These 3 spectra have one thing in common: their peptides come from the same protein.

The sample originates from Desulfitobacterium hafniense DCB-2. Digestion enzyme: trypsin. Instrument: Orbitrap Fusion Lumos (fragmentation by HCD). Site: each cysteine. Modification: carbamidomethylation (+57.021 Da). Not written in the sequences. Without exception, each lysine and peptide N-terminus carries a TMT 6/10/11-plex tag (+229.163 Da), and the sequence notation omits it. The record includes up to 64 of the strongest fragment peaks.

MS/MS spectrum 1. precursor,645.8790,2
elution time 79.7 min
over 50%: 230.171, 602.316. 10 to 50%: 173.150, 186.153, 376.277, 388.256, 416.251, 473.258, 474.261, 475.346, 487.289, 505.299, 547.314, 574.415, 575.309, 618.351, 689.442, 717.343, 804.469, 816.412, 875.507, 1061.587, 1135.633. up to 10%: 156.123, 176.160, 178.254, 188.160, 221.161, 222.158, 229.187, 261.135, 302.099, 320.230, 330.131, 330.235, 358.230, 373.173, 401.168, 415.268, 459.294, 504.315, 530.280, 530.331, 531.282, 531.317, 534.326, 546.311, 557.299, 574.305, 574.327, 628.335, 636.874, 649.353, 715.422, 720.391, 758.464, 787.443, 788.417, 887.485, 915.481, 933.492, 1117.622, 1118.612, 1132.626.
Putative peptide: WAN[Deamidated]DVVK 99%
Annotation: 230.171 [intact tag], 302.099 [int. AN[Deamidated]D], 330.131 [int. N[Deamidated]DV], 376.277 [y1], 388.256 [a1], 401.168 [int. AN[Deamidated]DV], 416.251 [b1], 459.294 [a2], 475.346 [y2], 487.289 [b2], 574.415 [y3], 602.316 [b3], 636.874 [precursor-H2O²⁺], 689.442 [y4], 717.343 [b4], 787.443 [y5-NH3], 788.417 [a5], 804.469 [y5], 816.412 [b5], 875.507 [y6], 887.485 [a6], 915.481 [b6]

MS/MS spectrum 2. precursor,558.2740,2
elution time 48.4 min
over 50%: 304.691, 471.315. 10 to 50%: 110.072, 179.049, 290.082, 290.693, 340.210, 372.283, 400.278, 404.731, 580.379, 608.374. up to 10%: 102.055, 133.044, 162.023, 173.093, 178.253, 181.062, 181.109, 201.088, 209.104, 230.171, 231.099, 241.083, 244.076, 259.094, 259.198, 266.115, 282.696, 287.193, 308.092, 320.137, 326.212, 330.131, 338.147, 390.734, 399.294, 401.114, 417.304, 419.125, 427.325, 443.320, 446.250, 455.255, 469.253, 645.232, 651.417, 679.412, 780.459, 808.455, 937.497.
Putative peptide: GIAHAEEC 99%
Annotation: 102.055 [immonium E], 110.072 [immonium H], 133.044 [immonium C(cam)], 173.093 [int. AE-CO], 179.049 [y1], 181.109 [int. AH-CO], 201.088 [int. AE], 209.104 [int. AH], 230.171 [intact tag], 231.099 [int. EE-CO], 241.083 [int. EE-H2O], 259.094 [int. EE], 259.198 [a1], 287.193 [b1], 290.082 [y2-H2O], 304.691 [b4²⁺], 308.092 [y2], 320.137 [int. HAE-H2O], 330.131 [int. AEE], 338.147 [int. HAE], 340.210 [b5²⁺], 372.283 [a2], 400.278 [b2], 404.731 [b6²⁺], 419.125 [y3-H2O], 443.320 [a3], 469.253 [b7²⁺], 471.315 [b3], 580.379 [a4], 608.374 [b4], 645.232 [y5], 651.417 [a5], 679.412 [b5], 780.459 [a6], 808.455 [b6], 937.497 [b7]

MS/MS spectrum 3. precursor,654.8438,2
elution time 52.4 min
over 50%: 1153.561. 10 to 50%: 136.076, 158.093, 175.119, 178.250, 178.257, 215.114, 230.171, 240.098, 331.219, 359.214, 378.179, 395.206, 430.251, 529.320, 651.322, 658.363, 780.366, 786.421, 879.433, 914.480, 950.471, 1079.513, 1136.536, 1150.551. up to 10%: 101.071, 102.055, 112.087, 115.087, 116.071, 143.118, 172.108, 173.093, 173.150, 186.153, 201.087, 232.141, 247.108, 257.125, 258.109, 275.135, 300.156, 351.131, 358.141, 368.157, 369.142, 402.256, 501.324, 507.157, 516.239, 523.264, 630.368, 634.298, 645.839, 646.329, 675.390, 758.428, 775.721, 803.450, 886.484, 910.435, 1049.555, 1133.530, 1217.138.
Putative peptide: EAVEQQYGR 99%
Annotation: 101.071 [immonium Q], 102.055 [immonium E], 112.087 [immonium R-NH3], 136.076 [immonium Y], 158.093 [y1-NH3], 175.119 [y1], 215.114 [y2-NH3], 230.171 [intact tag], 232.141 [y2], 240.098 [int. EQ-H2O], 257.125 [int. QQ], 258.109 [int. EQ], 300.156 [int. AVE], 331.219 [a1], 359.214 [b1], 378.179 [y3-NH3], 395.206 [y3], 402.256 [a2], 430.251 [b2], 501.324 [a3], 523.264 [y4], 529.320 [b3], 630.368 [a4], 634.298 [y5-NH3], 645.839 [precursor-H2O²⁺], 646.329 [precursor-NH3²⁺], 651.322 [y5], 658.363 [b4], 758.428 [a5], 780.366 [y6], 786.421 [b5], 879.433 [y7], 886.484 [a6], 914.480 [b6], 950.471 [y8]

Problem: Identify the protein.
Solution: Citryl-CoA lyase (Dhaf_3086, B8G048).

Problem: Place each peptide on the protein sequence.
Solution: GIAHAEEC (133-140), EAVEQQYGR (168-176), WANDVVK (243-249).

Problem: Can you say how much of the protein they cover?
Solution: 24/295 residues (8%).